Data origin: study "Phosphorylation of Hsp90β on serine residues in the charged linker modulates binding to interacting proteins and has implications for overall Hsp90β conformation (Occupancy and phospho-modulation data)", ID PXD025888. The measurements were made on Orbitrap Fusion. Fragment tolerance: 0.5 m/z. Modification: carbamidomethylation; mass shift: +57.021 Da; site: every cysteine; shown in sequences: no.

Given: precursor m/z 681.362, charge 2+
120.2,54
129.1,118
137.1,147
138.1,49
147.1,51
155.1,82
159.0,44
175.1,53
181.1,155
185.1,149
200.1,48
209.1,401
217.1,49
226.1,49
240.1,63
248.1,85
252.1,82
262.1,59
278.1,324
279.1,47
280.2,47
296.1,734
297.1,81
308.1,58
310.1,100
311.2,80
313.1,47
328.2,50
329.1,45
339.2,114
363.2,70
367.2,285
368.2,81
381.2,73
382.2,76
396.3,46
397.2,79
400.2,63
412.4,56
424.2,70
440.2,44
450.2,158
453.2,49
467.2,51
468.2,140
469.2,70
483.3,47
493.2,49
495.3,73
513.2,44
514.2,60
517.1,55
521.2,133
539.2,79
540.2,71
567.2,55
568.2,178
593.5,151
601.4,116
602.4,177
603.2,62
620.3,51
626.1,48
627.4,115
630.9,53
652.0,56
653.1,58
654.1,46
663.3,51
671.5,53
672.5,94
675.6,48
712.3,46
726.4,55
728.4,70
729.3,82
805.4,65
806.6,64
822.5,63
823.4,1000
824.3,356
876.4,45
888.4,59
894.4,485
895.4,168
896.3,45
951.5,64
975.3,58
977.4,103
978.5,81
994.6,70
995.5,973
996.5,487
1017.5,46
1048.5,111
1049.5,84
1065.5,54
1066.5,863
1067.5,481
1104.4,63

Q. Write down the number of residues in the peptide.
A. 14 residues.

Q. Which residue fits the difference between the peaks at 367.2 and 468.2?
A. The two peaks differ by 101.0; this matches threonine (T), residue mass 101.0.

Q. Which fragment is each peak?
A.
185.1	y1 +R(+10.01)
329.1	y3 +GS
400.2	y4 +A
513.2	y5 +I
627.4	y6 +N
726.4	y7 +V
823.4	y8 +P
894.4	y9 +A
995.5	y10 +T
1066.5	y11 +A
602.4	y12^2 +H
159.0	b2 +SA
296.1	b3 +H
367.2	b4 +A
468.2	b5 +T
539.2	b6 +A
382.2	y4-H2O
495.3	y5-H2O
805.4	y8-H2O
876.4	y9-H2O
977.4	y10-H2O
1048.5	y11-H2O
593.5	y12-H2O^2
278.1	b3-H2O
450.2	b5-H2O
521.2	b6-H2O
339.2	a4
440.2	a5
672.5	precursor-H2O^2
368.2	b4 isotope
824.3	y8 isotope
895.4	y9 isotope
996.5	y10 isotope
1067.5	y11 isotope

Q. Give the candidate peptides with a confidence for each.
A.
- SAHATAPVNIAGSR(+10.01) (secure, 99%)

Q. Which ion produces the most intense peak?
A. m/z 823.4 is due to y8, that is, the last 8 residues (PVNIAGSR), charge 1+.